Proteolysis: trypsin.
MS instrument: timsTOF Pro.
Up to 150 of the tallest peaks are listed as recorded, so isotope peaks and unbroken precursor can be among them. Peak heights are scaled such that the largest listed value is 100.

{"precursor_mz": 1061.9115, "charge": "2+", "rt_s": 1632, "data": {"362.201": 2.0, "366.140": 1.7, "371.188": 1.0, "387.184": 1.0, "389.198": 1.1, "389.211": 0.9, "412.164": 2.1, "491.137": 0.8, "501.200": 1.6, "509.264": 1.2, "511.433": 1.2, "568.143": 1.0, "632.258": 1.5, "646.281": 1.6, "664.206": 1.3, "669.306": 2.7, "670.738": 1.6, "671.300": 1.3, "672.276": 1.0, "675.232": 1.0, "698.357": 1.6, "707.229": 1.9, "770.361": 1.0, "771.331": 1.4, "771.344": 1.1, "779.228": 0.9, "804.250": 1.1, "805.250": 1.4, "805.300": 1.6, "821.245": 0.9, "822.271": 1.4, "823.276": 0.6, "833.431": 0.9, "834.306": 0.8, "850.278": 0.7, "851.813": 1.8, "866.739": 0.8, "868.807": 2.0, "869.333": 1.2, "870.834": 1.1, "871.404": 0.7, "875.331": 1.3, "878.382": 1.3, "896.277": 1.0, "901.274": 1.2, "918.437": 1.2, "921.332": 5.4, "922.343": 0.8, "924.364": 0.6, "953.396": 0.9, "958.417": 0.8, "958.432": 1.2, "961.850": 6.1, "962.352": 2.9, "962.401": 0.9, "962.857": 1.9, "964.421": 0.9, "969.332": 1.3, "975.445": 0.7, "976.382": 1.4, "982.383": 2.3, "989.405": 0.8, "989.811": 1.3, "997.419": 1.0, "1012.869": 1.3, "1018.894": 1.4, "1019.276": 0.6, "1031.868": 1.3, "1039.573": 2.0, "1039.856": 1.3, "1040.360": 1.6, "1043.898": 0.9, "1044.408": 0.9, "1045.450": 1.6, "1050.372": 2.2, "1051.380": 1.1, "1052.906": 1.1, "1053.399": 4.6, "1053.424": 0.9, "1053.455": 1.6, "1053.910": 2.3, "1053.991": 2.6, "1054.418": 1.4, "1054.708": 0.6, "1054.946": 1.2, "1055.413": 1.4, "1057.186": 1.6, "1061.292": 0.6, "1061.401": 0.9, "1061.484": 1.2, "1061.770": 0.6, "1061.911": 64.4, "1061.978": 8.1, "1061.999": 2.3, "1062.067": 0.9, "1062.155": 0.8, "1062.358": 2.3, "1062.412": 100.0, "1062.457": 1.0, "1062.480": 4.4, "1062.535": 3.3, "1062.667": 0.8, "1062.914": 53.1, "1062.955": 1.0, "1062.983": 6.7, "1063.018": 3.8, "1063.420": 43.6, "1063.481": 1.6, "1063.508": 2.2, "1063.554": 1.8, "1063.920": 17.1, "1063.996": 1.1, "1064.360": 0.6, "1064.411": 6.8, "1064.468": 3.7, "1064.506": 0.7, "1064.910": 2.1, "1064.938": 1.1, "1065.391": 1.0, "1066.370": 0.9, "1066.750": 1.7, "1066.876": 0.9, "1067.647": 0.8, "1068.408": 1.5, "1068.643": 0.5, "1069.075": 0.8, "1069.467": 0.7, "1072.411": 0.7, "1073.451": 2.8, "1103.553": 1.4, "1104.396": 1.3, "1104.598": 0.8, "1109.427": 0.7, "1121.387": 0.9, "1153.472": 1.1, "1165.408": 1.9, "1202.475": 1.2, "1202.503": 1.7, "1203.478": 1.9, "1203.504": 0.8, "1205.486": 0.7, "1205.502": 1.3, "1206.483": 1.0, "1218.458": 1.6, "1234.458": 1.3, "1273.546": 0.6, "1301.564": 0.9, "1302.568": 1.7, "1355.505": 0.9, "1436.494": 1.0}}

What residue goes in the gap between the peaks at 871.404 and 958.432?
The gap equals 87.028 and corresponds to serine (S), which has a residue mass of 87.032.

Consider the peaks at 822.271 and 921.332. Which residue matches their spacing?
The observed gap, 99.061, agrees with the residue mass of valine (V), 99.068.

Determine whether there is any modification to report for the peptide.
Yes, this peptide has carbamidomethylation on C5, carbamidomethylation on C6 and carbamidomethylation on C14.

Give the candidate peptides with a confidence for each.
SLGEC[Carbamidomethyl]C[Carbamidomethyl]DVEDSTTC[Carbamidomethyl]FNTK (prob. 0.99)

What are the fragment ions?
precursor++ 1061.911 | y16++ 961.850 | b8 921.332 | precursor-NH3++ 1053.399 | y16++ 13C 962.352 | y9 1073.451 | y5 669.306 | precursor-NH3++ 13C 1053.910 | b9 1050.372 | y3 362.201 | y16++ 13C2 962.857 | b10 1165.408 | y10 1202.503 | b7 822.271 | precursor-NH3++ 13C2 1054.418 | b11-H2O 1234.458 | y8 958.432 | y4 509.264 | b9 13C 1051.380 | b7-H2O 804.250 | precursor-H2O++ 1052.906 | b13-H2O 1436.494 | b4 387.184 | y6 770.361 | y11 1301.564 | y10 13C 1203.504 | b8 13C 922.343 | y7 871.404 | b7 13C 823.276